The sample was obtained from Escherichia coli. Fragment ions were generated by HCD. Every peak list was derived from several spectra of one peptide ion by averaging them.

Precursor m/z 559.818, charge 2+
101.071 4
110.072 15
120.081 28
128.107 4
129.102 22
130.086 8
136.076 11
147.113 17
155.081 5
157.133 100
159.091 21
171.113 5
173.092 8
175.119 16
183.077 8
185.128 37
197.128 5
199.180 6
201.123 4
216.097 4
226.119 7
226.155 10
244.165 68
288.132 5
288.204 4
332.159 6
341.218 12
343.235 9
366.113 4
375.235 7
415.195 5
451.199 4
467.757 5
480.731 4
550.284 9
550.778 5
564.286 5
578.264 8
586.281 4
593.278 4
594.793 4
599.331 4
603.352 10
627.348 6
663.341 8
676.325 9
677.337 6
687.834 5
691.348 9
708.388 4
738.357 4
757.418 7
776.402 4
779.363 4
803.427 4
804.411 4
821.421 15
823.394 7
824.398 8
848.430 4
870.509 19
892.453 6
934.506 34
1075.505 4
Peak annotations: 147.113 [y1], 244.165 [y2], 343.235 [y3], 603.352 [y5], 821.421 [y6], 934.506 [y7], 467.757 [y7++], 185.128 [b2], 776.402 [b6], 129.102 [y1-H2O], 130.086 [y1-NH3], 226.155 [y2-H2O], 757.418 [y6-CH4SO], 870.509 [y7-CH4SO], 157.133 [a2], 197.128 [internal-VP], 332.159 [internal-LW[Dioxidation]], 366.113 [internal-W[Dioxidation]M[Oxidation]], 578.264 [internal-W[Dioxidation]M[Oxidation]IV], 159.091 [imm W]
Call: AILW[Dioxidation]M[Oxidation]IVPK (0.99)
Chemical formula: C53H87N11O13S
Matched intensity: 58%
Protein: DNA-directed RNA polymerase subunit beta' (rpoC, P0A8T7)
Protein's organism: Escherichia coli
Order not fixed by the main ion series: A1-I2, M5-I6